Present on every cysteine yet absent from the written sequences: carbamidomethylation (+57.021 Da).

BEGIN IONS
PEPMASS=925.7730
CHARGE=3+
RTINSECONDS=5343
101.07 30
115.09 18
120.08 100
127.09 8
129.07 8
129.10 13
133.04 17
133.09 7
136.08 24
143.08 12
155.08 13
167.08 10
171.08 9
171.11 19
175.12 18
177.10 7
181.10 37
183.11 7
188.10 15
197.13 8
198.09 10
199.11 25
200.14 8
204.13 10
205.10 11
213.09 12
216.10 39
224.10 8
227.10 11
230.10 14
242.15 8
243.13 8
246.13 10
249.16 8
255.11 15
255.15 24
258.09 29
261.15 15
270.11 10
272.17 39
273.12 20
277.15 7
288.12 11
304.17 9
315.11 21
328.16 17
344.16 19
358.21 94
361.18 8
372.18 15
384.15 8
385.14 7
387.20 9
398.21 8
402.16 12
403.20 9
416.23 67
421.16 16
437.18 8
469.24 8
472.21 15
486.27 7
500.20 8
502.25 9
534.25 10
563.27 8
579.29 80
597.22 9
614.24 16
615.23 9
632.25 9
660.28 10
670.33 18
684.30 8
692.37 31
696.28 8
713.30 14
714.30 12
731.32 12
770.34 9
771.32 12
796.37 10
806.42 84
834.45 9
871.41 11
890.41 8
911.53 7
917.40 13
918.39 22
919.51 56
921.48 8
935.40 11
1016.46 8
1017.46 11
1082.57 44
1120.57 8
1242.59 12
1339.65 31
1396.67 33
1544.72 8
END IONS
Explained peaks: 175.12 = y1 +R, 272.17 = y2 +P, 416.23 = y4 +GS, 579.29 = y5 +Y, 692.37 = y6 +L, 806.42 = y7 +N, 919.51 = y8 +L, 1082.57 = y9 +Y, 1242.59 = y10 +C, 1339.65 = y11 +P, 670.33 = y11++, 1396.67 = y12 +G, 871.41 = y15++ +PTF, 216.10 = b2 +NT, 273.12 = b3 +G, 402.16 = b4 +E, 632.25 = b6 +TE, 731.32 = b7 +V, 935.40 = b9 +GF, 255.15 = y2-NH3, 398.21 = y4-H2O, 198.09 = b2-H2O, 255.11 = b3-H2O, 384.15 = b4-H2O, 385.14 = b4-NH3, 614.24 = b6-H2O, 615.23 = b6-NH3, 713.30 = b7-H2O, 714.30 = b7-NH3, 770.34 = b8-H2O, 771.32 = b8-NH3, 917.40 = b9-H2O, 918.39 = b9-NH3, 1016.46 = b10-H2O, 1017.46 = b10-NH3, 188.10 = a2, 127.09 = GP-CO internal, 155.08 = GP internal, 171.11 = PT-CO internal, 177.10 = GF-CO internal, 181.10 = PT-H2O internal, 197.13 = VP internal, 199.11 = PT internal, 205.10 = GF internal, 230.10 = PC-CO internal, 249.16 = YL-CO internal, 258.09 = PC internal, 270.11 = TGE-H2O internal, 277.15 = YL internal, 288.12 = TGE internal, 304.17 = VGF internal, 315.11 = GPC internal, 403.20 = PTFG internal, 421.16 = PCY internal, 437.18 = CYL internal, 660.28 = PTFGPC internal, 120.08 = imm F, 133.04 = imm C(cam), 136.08 = imm Y
Peptide call: NTGETEVGFVPTFGPCYLNLYGSPR (99%)
Mods: only the fixed ones
Theoretical neutral mass: 2774.3010 Da
Mass error: -1.4 ppm
Protein: Myoferlin (MYOF, Q9NZM1)
Protein positions: 487-511
Protein's organism: Homo sapiens
Precursor neutral mass: 2774.297 Da
Stretches of unproven order: N1-T2, T5-E6, G8-F9, P11-F13, G22-S23

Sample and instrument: The sample derives from Homo sapiens. Sample details: material: primary macrophages; treatment: uninfected; time: 6 h; extract: phosphopeptide enrichment (iron affinity); method: Q Exactive positive DDA top10 HCD, 110 min gradient. Fragmentation | HCD.